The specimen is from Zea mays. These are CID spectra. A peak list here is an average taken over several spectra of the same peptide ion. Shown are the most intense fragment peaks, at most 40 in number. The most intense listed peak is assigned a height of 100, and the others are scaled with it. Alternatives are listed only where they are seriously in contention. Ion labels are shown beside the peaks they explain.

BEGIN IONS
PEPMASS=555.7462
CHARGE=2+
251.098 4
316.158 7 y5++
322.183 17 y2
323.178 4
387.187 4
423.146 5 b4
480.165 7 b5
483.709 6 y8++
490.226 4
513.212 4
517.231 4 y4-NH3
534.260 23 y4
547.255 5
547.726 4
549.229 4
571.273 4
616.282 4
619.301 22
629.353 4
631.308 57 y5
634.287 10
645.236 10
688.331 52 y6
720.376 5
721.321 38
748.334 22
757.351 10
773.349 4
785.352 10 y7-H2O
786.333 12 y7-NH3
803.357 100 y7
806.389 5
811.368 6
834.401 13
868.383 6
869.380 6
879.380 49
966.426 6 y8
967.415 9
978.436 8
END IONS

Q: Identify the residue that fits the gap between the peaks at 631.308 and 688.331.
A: With a residue mass of 57.021, glycine (G) matches the gap of 57.023.

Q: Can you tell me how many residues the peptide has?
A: Number of residues: 10.

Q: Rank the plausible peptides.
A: SGYN[Deamidated]GPPDFR
Confidence in the match: 99%
Next best: none